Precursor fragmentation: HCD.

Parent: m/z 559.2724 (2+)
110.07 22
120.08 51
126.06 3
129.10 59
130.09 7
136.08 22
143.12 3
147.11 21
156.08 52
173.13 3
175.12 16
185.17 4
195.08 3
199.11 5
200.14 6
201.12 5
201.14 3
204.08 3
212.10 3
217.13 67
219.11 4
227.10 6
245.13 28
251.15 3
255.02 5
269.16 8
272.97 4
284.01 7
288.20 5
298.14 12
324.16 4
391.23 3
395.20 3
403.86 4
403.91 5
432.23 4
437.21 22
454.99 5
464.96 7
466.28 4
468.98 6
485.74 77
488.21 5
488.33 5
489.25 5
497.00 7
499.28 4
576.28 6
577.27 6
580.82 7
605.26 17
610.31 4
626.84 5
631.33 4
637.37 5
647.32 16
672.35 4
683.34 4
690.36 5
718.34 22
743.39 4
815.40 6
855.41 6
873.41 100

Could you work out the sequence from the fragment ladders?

The precursor has m/z 559.2724 and charge 2+, which gives a neutral mass of 1116.530 Da.

y ions read from the C-terminal end; the starting point is water plus a proton (19.018):
y1 156.08: +137.06 = H
y2 269.16: +113.08 = L/I
y3 432.23: +163.07 = Y
y4 489.25: +57.02 = G
y5 576.28: +87.03 = S
y6 647.32: +71.04 = A
y8 873.41: +226.09 = a gap, perhaps E + P
Subtract the last y ion from the whole peptide (MH+): 244.13 = a gap, perhaps F + P, or L/I + M

Partial sequence: [244.13 Da][226.09 Da]ASGYLH. Each L may be isoleucine.

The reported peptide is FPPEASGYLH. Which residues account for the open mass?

244.13 = FP (calculated 244.121)
226.09 = PE (calculated 226.095)
The peptide's calculated mass is 1116.524 Da.

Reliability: 0.99
Assignments: 110.07: Imm-H, 120.08: Imm-F, 136.08: Imm-Y, 156.08: y1, 199.11: internal PE-CO, 217.13: a2, 227.10: internal PE, 245.13: b2, 251.15: y2-H2O, 269.16: y2, 298.14: internal PEA, 324.16: internal PPE, 432.23: y3, 437.21: y8++, 485.74: y9++, 489.25: y4, 576.28: y5, 605.26: internal PEASGY, 647.32: y6, 855.41: y8-H2O, 873.41: y8